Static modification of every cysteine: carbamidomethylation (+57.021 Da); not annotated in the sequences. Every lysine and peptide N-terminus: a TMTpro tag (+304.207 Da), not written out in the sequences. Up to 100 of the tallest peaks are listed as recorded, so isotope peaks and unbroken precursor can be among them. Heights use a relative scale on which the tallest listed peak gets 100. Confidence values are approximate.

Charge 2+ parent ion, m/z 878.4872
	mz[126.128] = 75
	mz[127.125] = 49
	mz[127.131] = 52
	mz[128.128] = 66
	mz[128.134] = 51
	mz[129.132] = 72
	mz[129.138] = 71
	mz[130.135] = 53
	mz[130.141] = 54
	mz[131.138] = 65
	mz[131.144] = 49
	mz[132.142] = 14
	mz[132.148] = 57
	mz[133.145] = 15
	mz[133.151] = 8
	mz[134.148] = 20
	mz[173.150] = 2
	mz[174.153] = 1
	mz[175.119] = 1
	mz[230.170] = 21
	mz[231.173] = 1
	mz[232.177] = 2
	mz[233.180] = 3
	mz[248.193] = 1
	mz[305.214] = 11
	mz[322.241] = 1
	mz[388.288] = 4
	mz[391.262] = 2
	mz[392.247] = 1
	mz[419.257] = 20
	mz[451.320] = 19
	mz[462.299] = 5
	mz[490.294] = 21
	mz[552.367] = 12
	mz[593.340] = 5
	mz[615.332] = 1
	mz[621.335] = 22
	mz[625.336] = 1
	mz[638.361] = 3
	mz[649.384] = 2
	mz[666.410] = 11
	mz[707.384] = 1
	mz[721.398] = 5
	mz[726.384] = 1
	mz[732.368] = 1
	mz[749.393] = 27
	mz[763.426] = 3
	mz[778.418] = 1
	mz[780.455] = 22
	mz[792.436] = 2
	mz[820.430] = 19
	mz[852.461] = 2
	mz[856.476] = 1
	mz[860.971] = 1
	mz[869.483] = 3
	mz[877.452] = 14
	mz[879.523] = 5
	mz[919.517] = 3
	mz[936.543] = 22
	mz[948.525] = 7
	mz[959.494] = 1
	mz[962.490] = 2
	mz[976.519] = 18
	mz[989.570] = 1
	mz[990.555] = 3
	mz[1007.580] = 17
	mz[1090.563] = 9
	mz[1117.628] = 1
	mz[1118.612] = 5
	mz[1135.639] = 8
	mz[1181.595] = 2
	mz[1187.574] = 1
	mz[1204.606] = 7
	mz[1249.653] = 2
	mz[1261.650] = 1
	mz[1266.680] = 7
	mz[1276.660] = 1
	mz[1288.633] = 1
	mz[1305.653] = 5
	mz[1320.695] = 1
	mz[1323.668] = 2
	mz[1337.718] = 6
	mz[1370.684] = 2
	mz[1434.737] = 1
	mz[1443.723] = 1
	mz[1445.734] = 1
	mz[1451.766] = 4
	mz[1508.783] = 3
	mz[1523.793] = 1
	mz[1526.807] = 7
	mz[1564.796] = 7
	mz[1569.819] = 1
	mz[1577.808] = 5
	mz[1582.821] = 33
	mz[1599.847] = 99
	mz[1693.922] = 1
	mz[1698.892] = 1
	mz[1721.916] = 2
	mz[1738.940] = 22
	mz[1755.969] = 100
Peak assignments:
- 1755.969: parent+
- 126.128: tag reporter
- 129.132: tag reporter
- 129.138: tag reporter
- 128.128: tag reporter
- 131.138: tag reporter
- 132.148: tag reporter
- 130.141: tag reporter
- 130.135: tag reporter
- 127.131: tag reporter
- 128.134: tag reporter
- 131.144: tag reporter
- 127.125: tag reporter
- 749.393: b4+
- 780.455: y4+
- 936.543: y6+
- 621.335: b3+
- 490.294: b2+
- 419.257: b1+
- 134.148: tag reporter
- 451.320: y1+
- 820.430: b5+
- 976.519: b7+
- 1007.580: y7+
- 133.145: tag reporter
- 132.142: tag reporter
- 552.367: y2+
- 666.410: y3+
- 305.214: intact tag
- 1090.563: b8+
- 1135.639: y8+
- 133.151: tag reporter
- 1204.606: b9+
- 1266.680: y9+
- 948.525: a7+
- 1337.718: y10+
- 462.299: a2+
- 1118.612: y8-NH3+
- 721.398: a4+
- 593.340: a3+
- 1305.653: b10+
- 763.426: y4-NH3+
- 869.483: parent-H2O++
- 990.555: y7-NH3+
- 919.517: y6-NH3+
- 792.436: a5+
- 391.262: a1+
- 1249.653: y9-NH3+
- 649.384: y3-NH3+
- 959.494: b7-NH3+
- 1320.695: y10-NH3+
- 1288.633: b10-NH3+
- 989.570: y7-H2O+
- 1187.574: b9-NH3+
- 1117.628: y8-H2O+
- 625.336: y9-NH3++
- 732.368: b4-NH3+
Peptide call: NAMQAGVNNTK
Assignment confidence: confident, 99%
Modified residues: only the fixed ones
Calculated mass: 1754.9594 Da
Error: +0.2 ppm
Cleavages seen: 9 of 10
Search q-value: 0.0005
Protein: NADH dehydrogenase [ubiquinone] iron-sulfur protein 4, mitochondrial (NDUFS4, A0A9F2R251)
Position in protein: 93-103
Measured neutral mass: 1754.960 Da
Residues whose order the peaks leave open: G6-V7

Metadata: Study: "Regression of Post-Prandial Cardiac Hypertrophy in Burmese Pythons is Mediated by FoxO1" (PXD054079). organism=Python bivittatus. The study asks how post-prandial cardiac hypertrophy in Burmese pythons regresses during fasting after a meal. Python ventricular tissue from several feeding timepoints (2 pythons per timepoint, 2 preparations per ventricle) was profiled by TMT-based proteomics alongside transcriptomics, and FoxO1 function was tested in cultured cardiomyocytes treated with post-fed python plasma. Digest: trypsin. Run on Q Exactive HF-X. Fragment peaks have been charge-reduced to 1+ wherever their charge could be determined.